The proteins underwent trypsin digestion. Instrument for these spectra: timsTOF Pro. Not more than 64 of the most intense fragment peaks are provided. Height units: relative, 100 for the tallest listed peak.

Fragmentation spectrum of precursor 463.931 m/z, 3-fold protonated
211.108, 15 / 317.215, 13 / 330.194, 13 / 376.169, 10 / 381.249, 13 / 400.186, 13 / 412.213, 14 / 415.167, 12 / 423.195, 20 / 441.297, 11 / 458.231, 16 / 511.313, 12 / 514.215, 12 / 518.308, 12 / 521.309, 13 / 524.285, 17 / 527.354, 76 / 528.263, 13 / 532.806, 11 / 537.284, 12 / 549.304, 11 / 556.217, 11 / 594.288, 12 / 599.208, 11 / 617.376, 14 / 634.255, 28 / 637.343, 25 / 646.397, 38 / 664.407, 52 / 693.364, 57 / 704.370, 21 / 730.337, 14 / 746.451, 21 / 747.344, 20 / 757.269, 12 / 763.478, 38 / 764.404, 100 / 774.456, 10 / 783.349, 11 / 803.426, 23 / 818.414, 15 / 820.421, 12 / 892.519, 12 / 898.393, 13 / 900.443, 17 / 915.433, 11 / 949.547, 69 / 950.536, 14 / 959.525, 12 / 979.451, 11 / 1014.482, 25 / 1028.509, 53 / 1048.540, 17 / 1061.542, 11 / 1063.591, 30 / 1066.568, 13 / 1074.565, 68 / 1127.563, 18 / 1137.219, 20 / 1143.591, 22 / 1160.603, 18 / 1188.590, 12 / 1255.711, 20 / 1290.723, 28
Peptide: VLNNGEVHPLAVK (high, 99%)
Mods: none | Chemical formula: C62H104N18O18 | Cleavages seen: 8 of 12 | Order not shown by the fragments: L2-N3, P9-L10, A11-K13
Ion assignments: y(3) (317.215) | int(PLAV) (381.249) | int(GEVH) (423.195) | y(5) (527.354) | b(10)^2 (537.284) | y(12)-NH3^2 (637.343) | y(6) (664.407) | y(7)-NH3 (746.451) | y(7) (763.478) | y(8) (892.519) | y(9) (949.547) | y(10) (1063.591) | b(11)-NH3 (1127.563) | y(11)-NH3 (1160.603) | y(12) (1290.723)